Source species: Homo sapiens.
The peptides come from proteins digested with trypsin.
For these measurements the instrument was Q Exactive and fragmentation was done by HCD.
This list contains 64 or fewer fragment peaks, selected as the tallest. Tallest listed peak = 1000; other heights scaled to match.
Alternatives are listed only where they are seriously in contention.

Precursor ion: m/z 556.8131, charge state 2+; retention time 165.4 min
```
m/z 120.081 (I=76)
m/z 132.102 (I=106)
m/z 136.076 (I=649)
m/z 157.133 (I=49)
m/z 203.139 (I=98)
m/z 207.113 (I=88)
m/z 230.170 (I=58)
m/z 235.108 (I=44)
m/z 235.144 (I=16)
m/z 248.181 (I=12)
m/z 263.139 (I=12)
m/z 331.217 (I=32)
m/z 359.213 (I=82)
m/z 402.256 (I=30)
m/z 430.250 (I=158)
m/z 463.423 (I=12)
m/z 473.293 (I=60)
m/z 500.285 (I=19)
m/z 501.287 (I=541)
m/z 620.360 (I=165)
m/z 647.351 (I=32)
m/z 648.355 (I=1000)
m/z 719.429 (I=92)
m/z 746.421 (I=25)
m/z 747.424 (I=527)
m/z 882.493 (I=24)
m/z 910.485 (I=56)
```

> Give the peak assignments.
132.102	y1
203.139	y2
359.213	b1
430.250	b2
501.287	b3
648.355	b4
747.424	b5
910.485	b6
331.217	a1
402.256	a2
473.293	a3
620.360	a4
719.429	a5
882.493	a6
207.113	int(YA-CO)
235.108	int(YA)
235.144	int(VY-CO)
263.139	int(VY)
120.081	imm. F
136.076	imm. Y
230.170	cleaved tag

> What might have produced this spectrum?
[TMT6plex]-EAAFVYAI 0.99

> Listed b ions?
b1, b2, b3, b4, b5 and b6.

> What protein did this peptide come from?
Protein Wnt-4 (WNT4, P56705), residues 108 to 115 (shared; other genes: 1).

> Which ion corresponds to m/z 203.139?
At m/z 203.139 the ion is y2, which denotes the last 2 residues (AI), charge 1+.